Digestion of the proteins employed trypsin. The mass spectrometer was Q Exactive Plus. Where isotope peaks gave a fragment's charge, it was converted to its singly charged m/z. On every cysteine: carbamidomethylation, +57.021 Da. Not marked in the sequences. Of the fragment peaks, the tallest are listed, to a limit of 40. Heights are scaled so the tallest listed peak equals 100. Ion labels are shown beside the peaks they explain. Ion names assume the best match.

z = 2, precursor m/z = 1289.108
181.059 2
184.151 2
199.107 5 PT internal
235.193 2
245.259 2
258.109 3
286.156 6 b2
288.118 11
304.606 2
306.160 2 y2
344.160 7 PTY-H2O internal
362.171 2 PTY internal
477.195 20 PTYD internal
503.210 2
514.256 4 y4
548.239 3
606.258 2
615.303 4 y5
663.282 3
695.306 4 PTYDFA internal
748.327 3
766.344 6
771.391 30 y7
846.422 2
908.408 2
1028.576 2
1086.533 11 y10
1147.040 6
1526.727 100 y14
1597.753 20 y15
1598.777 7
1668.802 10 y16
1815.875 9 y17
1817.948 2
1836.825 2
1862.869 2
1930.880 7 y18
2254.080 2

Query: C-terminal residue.
Arginine [R].

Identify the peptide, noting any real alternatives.
VWPTYDFAAPVEDSLDGVTHAMR
Probability: 99%
Not ruled out: none

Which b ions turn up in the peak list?
b2.

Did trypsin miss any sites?
It has none.

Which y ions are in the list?
y2, y4, y5, y7, y10, y14, y15, y16, y17 and y18.

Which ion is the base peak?
The ion observed at m/z 1526.727 is y14. It represents the last 14 residues (PVEDSLDGVTHAMR), charge 1+.